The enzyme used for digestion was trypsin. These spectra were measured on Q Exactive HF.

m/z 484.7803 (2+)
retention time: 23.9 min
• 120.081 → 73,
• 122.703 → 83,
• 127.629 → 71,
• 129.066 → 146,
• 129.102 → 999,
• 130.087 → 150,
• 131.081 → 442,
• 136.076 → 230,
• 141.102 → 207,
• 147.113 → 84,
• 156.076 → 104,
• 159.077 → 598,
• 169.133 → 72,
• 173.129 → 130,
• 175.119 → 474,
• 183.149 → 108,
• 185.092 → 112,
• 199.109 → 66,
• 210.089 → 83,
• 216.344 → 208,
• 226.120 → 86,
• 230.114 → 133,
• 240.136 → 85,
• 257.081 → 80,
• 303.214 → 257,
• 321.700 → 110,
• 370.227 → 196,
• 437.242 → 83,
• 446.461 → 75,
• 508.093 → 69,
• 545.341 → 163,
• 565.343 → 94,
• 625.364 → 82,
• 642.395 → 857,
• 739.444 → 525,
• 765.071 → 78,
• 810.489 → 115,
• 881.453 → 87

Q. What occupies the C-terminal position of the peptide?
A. Arginine [R].

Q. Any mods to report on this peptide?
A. None to report.

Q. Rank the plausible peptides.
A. SAAPPLEKR
Match confidence: near certain

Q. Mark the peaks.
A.
ion	m/z
y5	642.40
b2	159.08
y6	739.44
y1	175.12
a2	131.08
y2	303.21
y6 2+	370.23
y4	545.34
b3	230.11
y7	810.49
y5 2+	321.70
int. AAP	240.14
int. PPLE	437.24
y5-NH3	625.36

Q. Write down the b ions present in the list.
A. b2 and b3.

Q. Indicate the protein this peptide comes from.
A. SH3 domain-containing protein C23A1.17 (IFM46972_03025, A0A8H3NFJ0, Aspergillus udagawae), residues 910 to 918; number of other genes with the same peptide: 7.

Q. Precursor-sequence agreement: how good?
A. Expected m/z 484.7798; deviation +1.0 ppm.

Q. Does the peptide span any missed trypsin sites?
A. Missed sites: 1, after K8.